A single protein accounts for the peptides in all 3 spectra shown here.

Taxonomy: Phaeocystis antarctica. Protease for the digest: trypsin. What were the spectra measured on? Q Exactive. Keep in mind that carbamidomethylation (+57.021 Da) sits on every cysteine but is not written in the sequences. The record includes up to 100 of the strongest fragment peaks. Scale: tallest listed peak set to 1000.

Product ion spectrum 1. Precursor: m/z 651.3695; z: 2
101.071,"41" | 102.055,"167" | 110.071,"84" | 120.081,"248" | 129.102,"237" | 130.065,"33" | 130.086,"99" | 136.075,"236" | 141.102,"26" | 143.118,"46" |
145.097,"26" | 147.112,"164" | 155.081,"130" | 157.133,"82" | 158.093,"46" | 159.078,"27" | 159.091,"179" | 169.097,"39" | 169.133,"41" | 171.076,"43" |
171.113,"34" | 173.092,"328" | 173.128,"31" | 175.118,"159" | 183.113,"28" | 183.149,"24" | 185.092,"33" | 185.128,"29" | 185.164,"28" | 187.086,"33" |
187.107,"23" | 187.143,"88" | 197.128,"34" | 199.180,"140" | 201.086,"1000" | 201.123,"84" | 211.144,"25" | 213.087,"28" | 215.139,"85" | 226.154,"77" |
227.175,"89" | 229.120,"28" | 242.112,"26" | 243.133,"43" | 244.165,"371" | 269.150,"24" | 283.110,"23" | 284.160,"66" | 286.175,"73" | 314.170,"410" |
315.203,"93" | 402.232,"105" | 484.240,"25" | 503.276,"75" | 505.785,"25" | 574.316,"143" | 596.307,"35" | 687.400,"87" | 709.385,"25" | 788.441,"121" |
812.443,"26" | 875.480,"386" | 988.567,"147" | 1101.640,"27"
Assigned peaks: y1 +K 147.11, y2 +P 244.17, y3 +A 315.20, y4 +S 402.23, y5 +T 503.28, y6 +A 574.32, y7 +L 687.40, y8 +T 788.44, y9 +S 875.48, y10 +L 988.57, y11 +L 1101.64, b2 +AE 201.09, b3 +L 314.17, y1-H2O 129.10, y1-NH3 130.09, y2-H2O 226.15, a2 173.09, a3 286.18, internal-AP-CO 141.10, internal-LA-CO 157.13, internal-SA 159.08, internal-AP 169.10, internal-LS-CO 173.13, internal-LS-H2O 183.11, internal-LA 185.13, internal-TL-CO 187.14, internal-TL-H2O 197.13, internal-LL-CO 199.18, internal-LS 201.12, internal-TL 215.14, internal-LL 227.18, internal-EL 243.13, imm(E) 102.06
Top hit: AELLSTLATSAPK
Confidence: almost certain
Runners-up: n/a

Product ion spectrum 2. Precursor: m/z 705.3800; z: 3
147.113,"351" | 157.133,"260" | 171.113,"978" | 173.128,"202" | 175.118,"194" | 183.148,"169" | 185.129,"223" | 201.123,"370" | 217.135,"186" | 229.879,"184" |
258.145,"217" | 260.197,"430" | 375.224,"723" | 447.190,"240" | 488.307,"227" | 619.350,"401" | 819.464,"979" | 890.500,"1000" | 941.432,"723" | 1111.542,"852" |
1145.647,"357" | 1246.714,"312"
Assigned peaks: y1 +K 147.11, y2 +L 260.20, y3 +D 375.22, y4 +L 488.31, y5 +M 619.35, y7 +LS 819.46, y8 +A 890.50, y12 1246.71, b2 +GL 171.11, b3 +S 258.15, b12 1111.54, internal-AL-CO 157.13, internal-LS-CO 173.13, internal-AL 185.13, internal-LS 201.12, internal-SMLD 447.19
Top hit: GLSDTVASHTAALALSMLDLK
Confidence: almost certain
Runners-up: n/a

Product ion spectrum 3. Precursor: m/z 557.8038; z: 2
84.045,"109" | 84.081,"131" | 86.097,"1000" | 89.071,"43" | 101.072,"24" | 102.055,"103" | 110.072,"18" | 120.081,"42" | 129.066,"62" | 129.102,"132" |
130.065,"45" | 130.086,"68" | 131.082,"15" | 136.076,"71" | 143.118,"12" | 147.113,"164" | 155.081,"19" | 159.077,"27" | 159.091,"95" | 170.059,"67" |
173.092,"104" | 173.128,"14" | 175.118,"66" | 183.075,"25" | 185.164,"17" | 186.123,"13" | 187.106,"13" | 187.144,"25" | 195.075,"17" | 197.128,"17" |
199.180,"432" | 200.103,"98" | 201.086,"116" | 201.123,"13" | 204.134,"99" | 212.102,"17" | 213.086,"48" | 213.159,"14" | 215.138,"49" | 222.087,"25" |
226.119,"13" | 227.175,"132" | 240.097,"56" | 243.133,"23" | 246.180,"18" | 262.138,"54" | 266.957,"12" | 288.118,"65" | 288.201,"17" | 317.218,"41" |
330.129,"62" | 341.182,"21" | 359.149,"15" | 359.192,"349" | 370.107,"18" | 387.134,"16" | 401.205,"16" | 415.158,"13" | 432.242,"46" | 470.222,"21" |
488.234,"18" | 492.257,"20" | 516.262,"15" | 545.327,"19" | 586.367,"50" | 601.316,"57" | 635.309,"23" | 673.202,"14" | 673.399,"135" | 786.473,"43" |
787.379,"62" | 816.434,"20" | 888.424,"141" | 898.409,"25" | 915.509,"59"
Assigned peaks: y1 +K 147.11, y2 +D 262.14, y3 +P 359.19, y4 +E 488.23, y5 +L 601.32, y7 +GE 787.38, y8 +T 888.42, b2 +LL 227.18, y1-H2O 129.10, y1-NH3 130.09, y3-H2O 341.18, y4-H2O 470.22, y9-H2O++ 492.26, a2 199.18, internal-TG-CO 131.08, internal-TG 159.08, internal-LT-CO 187.14, internal-LT-H2O 197.13, internal-PD 213.09, internal-LT 215.14, internal-EL 243.13, internal-TGE 288.12, internal-LTGE 401.21, imm(E-H2O) 84.05, imm(K-NH3) 84.08, imm(L/I) 86.10, imm(E) 102.06
Top hit: LLTGELEPDK
Confidence: almost certain
Runners-up: n/a

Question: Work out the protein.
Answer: ABC transporter domain-containing protein (PANT1444_LOCUS2853, A0A7S0E382).

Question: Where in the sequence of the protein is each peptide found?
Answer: AELLSTLATSAPK (155-167), GLSDTVASHTAALALSMLDLK (356-376), LLTGELEPDK (725-734).

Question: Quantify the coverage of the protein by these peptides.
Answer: 4%, that is 44 of 1064 residues.